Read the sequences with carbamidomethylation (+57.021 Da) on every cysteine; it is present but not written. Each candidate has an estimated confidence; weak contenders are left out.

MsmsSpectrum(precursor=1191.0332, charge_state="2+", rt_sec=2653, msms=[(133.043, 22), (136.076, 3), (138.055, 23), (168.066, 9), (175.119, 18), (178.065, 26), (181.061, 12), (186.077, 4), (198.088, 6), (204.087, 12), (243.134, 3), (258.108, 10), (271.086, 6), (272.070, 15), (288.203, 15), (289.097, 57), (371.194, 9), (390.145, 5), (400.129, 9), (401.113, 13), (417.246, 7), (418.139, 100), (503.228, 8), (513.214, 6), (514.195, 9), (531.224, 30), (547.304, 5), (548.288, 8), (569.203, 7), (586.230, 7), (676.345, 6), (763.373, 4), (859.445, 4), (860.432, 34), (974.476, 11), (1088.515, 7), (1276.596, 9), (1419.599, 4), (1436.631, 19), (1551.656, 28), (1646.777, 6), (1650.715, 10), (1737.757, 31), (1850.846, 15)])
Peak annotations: 418.14 is b3; 289.10 is b2; 860.43 is y7; 1737.76 is y15; 531.22 is b4; 1551.66 is y13; 133.04 is a1; 1436.63 is y12; 175.12 is y1; 288.20 is y2; 272.07 is b2-NH3; 1850.85 is y16; 401.11 is b3-NH3; 974.48 is y8; 1650.72 is y14; 258.11 is QE internal; 514.20 is b4-NH3; 400.13 is b3-H2O; 371.19 is QEI internal; 1276.60 is y11; 548.29 is y4; 503.23 is a4; 1088.52 is y9; 417.25 is y3; 271.09 is b2-H2O; 513.21 is b4-H2O; 676.35 is y5; 390.15 is a3; 763.37 is y6; 1419.60 is y12-NH3; 243.13 is EI internal
Peptide: CQEILSVDCSTNNPSQMQ[Deamidated]LR
Match confidence: high
Molecular formula: C94H157N29O37S3
Calculated monoisotopic mass: 2380.0457 Da
Intensity explained: 81%
Bond coverage: 17 of 19
Protein match: Clusterin (CLU, Q29482)
Position in protein: 305-324
Protein's organism: Equus caballus
Measured neutral mass: 2380.052 Da

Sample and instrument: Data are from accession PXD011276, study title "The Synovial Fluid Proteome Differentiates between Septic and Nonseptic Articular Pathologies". The sample was taken from Equus caballus. Recorded for this sample: material: synovial fluid; health: healthy; collection: post mortem, abattoir; extract: ProteoMiner low-abundance protein enrichment, on-bead tryptic digest. The digestion used trypsin. MS instrument: Q Exactive.